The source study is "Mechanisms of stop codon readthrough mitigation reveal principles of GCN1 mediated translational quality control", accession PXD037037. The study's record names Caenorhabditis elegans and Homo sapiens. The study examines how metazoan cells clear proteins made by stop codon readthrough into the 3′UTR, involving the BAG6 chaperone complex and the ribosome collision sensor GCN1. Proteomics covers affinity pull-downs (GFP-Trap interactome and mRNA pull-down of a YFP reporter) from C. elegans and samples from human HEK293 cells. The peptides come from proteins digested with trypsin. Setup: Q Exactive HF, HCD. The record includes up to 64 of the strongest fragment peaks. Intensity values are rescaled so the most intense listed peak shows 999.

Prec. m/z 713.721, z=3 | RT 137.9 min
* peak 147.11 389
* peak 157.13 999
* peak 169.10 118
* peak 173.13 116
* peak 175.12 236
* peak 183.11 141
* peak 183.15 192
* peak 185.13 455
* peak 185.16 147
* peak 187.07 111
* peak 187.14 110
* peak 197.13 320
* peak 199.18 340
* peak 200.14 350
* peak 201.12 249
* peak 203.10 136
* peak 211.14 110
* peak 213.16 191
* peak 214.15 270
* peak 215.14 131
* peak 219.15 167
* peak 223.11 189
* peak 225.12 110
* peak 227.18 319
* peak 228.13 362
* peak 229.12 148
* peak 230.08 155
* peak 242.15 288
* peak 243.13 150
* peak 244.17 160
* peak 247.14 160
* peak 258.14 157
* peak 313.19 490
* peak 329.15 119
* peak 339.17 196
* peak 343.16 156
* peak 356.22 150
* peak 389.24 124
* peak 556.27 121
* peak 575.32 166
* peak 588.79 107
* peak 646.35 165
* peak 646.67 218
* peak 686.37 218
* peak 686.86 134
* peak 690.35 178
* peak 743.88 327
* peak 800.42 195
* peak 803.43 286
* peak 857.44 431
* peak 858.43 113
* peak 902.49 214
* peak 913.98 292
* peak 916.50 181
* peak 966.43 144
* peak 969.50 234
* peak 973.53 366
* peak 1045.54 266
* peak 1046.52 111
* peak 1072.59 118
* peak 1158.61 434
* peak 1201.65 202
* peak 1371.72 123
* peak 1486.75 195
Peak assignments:
| m/z | ion |
|---|---|
| 147.11 | y1 +K |
| 389.24 | y3 +LE |
| 916.50 | y7 |
| 1045.54 | y8 +E |
| 1158.61 | y9 +L |
| 1371.72 | y11 +NV |
| 686.37 | y11^2+ |
| 1486.75 | y12 +D |
| 743.88 | y12^2+ |
| 800.42 | y13^2+ +I |
| 857.44 | y14^2+ +N |
| 913.98 | y15^2+ +I |
| 185.13 | b2 +AL |
| 313.19 | b3 +Q |
| 258.14 | y2-18 |
| 969.50 | y16-17^2+ |
| 157.13 | a2 |
| 329.15 | internal DNV |
| 343.16 | internal NID |
Candidate: ALQINIDNVLEQQRDLEK - 0.99
PTMs: none
Calculated mass: 2138.1331 Da
Share of listed intensity explained: 41%
Backbone bonds with an ion: 11 of 17